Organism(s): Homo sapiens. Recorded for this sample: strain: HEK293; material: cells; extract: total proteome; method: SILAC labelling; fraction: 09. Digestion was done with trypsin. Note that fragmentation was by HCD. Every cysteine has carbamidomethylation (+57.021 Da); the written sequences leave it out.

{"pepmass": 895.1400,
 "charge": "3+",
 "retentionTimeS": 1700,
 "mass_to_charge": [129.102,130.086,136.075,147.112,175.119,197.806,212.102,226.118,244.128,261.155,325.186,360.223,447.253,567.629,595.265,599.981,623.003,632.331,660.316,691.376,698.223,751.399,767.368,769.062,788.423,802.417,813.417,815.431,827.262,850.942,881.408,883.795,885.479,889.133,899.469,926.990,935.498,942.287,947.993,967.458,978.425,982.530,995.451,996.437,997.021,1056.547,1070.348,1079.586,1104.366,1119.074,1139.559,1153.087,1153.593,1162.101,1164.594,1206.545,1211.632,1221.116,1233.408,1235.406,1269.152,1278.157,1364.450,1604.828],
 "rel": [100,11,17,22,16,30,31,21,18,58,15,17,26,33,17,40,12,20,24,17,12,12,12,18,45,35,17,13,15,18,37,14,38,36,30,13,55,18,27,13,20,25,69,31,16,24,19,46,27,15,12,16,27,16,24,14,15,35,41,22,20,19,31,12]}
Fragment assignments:
147.11	y1 +K
261.16	y2 +N
360.22	y3 +V
447.25	y4 +S
691.38	y6 +PF
788.42	y7 +P
885.48	y8 +P
982.53	y9 +P
1079.59	y10 +P
751.40	y13++ +HRE
935.50	y17++
1056.55	y19++ +NQ
1221.12	y22++ +NSQ
813.42	b7
802.42	b14++
850.94	b15++ +P
899.47	b16++ +P
947.99	b17++ +P
1162.10	b21++
1211.63	b22++ +V
129.10	y1-H2O
130.09	y1-NH3
244.13	y2-NH3
926.99	y17-NH3++
1269.15	y23-NH3++
1164.59	b11-NH3
1153.09	b21-H2O++
1153.59	b21-NH3++
889.13	p-NH3+++
226.12	int QP
Hits:
1) KINSQNQPTGIHREPPPPPFSVNK via the M+1 peak, 90%
Molecular formula: C119H188N36O35
Matched intensity: 53%
Organism: Homo sapiens
Measured neutral mass: 2682.398 Da (M+1 peak)